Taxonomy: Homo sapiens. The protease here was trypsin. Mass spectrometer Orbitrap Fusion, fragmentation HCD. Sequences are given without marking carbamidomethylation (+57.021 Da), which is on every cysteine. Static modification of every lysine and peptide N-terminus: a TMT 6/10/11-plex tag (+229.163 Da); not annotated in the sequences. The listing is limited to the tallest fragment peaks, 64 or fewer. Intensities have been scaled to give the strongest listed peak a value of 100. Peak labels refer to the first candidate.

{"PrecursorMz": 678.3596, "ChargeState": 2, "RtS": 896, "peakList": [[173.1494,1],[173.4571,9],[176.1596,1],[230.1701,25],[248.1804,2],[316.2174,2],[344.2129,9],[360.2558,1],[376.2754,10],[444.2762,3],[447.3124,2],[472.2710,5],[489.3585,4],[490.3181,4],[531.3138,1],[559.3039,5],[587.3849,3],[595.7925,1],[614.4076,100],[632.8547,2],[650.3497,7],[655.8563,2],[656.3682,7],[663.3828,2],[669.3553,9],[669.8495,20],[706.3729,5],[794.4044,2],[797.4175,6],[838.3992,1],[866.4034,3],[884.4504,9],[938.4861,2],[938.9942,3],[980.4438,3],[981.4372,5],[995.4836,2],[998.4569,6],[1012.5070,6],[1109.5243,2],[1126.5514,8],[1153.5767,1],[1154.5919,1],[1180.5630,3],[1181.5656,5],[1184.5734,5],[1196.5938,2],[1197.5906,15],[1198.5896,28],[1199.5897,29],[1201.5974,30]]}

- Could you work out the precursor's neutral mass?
  Neutral mass: 1354.705 Da; formula: (m/z − 1.00728) × 2.

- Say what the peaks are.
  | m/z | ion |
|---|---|
| 376.2754 | y1 +K |
| 490.3181 | y2 +N |
| 650.3497 | y3 +C |
| 797.4175 | y4 +F |
| 884.4504 | y5 +S |
| 1012.5070 | y6 +Q |
| 344.2129 | b1 +N |
| 472.2710 | b2 +Q |
| 559.3039 | b3 +S |
| 706.3729 | b4 +F |
| 866.4034 | b5 +C |
| 980.4438 | b6 +N |
| 995.4836 | y6-NH3 |
| 316.2174 | a1 |
| 444.2762 | a2 |
| 531.3138 | a3 |
| 669.3553 | prec-H2O++ |
| 669.8495 | prec-NH3++ |
| 230.1701 | intact tag |

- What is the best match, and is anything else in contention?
  NQSFCNK, probability 99%

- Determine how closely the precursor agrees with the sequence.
  The calculated value is m/z 678.3607, and the resulting error is -1.7 ppm.

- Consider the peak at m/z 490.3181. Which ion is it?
  That's y2 at m/z 490.3181, in other words the last 2 residues (NK), charge 1+.

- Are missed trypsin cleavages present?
  None were missed.

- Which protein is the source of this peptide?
  Acrosomal protein SP-10 (ACRV1, P26436), residues 258 to 264.